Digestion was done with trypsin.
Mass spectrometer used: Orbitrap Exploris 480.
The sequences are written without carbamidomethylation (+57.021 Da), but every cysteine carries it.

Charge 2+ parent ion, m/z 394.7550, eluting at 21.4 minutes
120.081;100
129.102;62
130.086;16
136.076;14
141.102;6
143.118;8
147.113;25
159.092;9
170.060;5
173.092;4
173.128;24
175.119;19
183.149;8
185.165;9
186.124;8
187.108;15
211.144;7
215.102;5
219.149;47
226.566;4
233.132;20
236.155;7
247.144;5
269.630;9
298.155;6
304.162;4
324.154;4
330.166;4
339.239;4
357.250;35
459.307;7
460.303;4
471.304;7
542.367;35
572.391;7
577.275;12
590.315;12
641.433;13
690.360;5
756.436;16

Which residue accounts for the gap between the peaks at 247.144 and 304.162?
The peaks are 57.018 apart, matching glycine (G) with residue mass 57.021.

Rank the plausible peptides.
- FVGKPIK (98%)

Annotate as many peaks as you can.
147.113 [y1] | 357.250 [y3] | 542.367 [y5] | 641.433 [y6] | 247.144 [b2] | 304.162 [b3] | 129.102 [y1-H2O] | 130.086 [y1-NH3] | 339.239 [y3-H2O] | 219.149 [a2] | 183.149 [PI-CO internal] | 186.124 [GK internal] | 211.144 [PI internal] | 120.081 [imm. F]

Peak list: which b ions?
b2 and b3.

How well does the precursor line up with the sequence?
By calculation the m/z is 394.7551, which means an error of -0.2 ppm.